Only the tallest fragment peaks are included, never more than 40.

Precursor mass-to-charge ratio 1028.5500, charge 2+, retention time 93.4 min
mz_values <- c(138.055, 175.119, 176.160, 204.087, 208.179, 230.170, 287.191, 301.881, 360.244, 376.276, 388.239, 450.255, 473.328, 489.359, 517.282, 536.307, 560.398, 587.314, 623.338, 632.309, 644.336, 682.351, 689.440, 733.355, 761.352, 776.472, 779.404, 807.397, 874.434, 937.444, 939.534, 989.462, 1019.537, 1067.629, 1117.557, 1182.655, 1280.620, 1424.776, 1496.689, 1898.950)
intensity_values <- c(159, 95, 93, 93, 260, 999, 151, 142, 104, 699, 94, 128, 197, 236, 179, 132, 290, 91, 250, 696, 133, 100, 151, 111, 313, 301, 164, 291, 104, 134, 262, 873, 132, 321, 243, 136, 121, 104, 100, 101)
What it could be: {"GTEDELDK(+229.16)YSEALK(+229.16)": 0.90}
Modifications: a TMT 6/10/11-plex tag on K8 and a TMT 6/10/11-plex tag on K14
Molecular formula: C84[13C]8H148N18[15N]2O32
Theoretical neutral mass: 2055.0778 Da
Error: +3.7 ppm
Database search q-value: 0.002
Observed mass: 2055.085 Da
Stretches of unproven order: G1-K8
Ion assignments: 230.170 [intact tag], 376.276 [y1], 489.359 [y2], 560.398 [y3], 689.440 [y4], 776.472 [y5], 939.534 [y6], 1019.537 [parent-H2O^2], 1117.557 [b8], 1280.620 [b9], 1496.689 [b11]

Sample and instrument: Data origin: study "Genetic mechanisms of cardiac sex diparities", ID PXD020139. Source species: Mus musculus. Recorded for this sample: material: heart; mixed conditions: sexes and strains or genotypes in one TMT set; fraction: 3. Digestion protease: trypsin. Instrument: Q Exactive HF (fragmentation by HCD).